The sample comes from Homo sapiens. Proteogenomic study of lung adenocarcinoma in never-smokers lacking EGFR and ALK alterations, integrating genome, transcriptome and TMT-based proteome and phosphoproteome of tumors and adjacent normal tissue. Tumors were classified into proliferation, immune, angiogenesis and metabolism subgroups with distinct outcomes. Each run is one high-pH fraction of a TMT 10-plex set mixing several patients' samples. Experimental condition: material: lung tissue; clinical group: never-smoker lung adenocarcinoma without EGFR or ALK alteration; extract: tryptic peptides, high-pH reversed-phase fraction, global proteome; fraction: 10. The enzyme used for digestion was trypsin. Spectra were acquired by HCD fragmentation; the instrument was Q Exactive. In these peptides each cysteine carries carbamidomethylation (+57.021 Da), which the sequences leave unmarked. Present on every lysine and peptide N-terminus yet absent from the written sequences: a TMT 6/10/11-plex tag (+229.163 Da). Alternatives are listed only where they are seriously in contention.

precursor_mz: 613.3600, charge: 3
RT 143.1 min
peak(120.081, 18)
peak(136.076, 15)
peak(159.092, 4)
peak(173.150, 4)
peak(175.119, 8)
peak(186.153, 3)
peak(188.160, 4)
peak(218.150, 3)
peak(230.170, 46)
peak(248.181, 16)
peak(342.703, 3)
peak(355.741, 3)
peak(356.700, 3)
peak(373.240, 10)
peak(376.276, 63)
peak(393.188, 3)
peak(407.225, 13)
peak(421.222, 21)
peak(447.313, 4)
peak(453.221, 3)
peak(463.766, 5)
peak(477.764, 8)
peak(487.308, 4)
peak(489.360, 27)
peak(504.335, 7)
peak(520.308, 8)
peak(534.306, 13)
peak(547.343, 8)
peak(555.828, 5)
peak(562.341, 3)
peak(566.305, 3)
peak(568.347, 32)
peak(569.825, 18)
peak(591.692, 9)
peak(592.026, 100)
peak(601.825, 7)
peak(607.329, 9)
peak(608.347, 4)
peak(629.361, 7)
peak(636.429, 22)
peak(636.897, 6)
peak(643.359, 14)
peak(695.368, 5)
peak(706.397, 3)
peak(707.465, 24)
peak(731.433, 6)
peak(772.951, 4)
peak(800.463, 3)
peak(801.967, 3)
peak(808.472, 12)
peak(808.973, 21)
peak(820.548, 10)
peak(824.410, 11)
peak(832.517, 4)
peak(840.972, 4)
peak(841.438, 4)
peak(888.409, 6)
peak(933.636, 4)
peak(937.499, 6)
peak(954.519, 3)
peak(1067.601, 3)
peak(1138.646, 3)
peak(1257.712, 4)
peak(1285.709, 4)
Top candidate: M(+15.99)NREEILAFIK (high)
Modifications: oxidation on M1
Calculated mass: 1837.0537 Da
Error: +2.4 ppm
Intensity explained: 50%
Cleavages seen: 7 of 10
From protein: Geranylgeranyl transferase type-2 subunit beta (RABGGTB, P53611)
Position in protein: 66-76
Precursor neutral mass: 1837.058 Da
Order not fixed by the main ion series: N2-E5
Identified fragments: y1 at 376.276, y2 at 489.360, y3 at 636.429, y4 at 707.465, y5 at 820.548, y6 at 933.636, y10(2+) at 731.433, b5(2+) at 453.221, b7(2+) at 566.305, b8(2+) at 601.825, b5-64 at 841.438, b5-17 at 888.409, b6-64 at 954.519, b7-64 at 1067.601, b8-64 at 1138.646, b9-64 at 1285.709, prec-64(3+) at 592.026, imm F at 120.081, intact tag at 230.170